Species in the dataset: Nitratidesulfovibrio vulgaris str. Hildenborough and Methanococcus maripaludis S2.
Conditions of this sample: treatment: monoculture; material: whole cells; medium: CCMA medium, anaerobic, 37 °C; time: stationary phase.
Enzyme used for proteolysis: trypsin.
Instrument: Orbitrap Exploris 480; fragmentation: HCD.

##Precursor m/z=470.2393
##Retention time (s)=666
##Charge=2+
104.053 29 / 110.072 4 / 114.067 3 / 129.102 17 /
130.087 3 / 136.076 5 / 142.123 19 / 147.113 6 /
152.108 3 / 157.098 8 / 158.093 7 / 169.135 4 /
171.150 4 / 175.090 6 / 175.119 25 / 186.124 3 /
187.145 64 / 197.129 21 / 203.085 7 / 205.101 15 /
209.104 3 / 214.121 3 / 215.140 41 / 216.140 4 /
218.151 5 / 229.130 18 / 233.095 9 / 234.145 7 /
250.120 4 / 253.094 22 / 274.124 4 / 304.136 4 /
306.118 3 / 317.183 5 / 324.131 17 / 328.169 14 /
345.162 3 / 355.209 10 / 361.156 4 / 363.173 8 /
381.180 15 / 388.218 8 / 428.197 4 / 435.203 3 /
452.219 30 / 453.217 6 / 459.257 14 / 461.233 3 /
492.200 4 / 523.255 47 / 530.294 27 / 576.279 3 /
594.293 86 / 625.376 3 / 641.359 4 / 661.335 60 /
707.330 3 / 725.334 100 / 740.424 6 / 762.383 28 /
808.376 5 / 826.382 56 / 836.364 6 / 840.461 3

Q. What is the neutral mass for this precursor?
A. The neutral mass is 938.464 Da, from (m/z − 1.00728) × 2.

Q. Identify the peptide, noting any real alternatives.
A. ITMAAAM(ox)SK (firm, 99%)

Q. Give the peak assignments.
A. 104.053 is imm. M; 129.102 is y1-H2O; 130.087 is y1-NH3; 147.113 is y1; 175.090 is MA-CO internal; 187.145 is a2; 197.129 is b2-H2O; 203.085 is MA internal; 205.101 is TM-CO internal; 214.121 is AAA internal; 215.140 is b2; 233.095 is TM internal; 234.145 is y2; 274.124 is MAA internal; 304.136 is TMA internal; 317.183 is y3-CH4SO; 328.169 is b3-H2O; 345.162 is MAAA internal; 361.156 is AAAM(ox) internal; 363.173 is y7++; 381.180 is y3; 388.218 is y4-CH4SO; 452.219 is y4; 459.257 is y5-CH4SO; 461.233 is precursor-H2O++; 523.255 is y5; 530.294 is y6-CH4SO; 576.279 is y6-H2O; 594.293 is y6; 661.335 is y7-CH4SO; 707.330 is y7-H2O; 725.334 is y7; 762.383 is y8-CH4SO; 808.376 is y8-H2O; 826.382 is y8